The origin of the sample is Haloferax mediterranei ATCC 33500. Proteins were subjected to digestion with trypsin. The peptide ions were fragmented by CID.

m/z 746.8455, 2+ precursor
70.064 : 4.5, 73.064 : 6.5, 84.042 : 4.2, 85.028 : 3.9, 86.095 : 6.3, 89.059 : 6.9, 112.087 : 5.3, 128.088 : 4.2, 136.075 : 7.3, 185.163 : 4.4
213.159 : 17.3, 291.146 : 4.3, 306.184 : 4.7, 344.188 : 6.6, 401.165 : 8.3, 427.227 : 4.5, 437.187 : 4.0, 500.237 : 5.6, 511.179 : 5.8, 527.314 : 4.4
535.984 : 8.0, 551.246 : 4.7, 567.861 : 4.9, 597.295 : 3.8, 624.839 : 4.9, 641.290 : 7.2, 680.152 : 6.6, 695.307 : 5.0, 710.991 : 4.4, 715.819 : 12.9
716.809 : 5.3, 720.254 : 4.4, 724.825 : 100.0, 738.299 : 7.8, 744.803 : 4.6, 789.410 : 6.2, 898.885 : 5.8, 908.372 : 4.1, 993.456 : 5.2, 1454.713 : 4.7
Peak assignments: no assignments
Likeliest peptide: no peptide assigned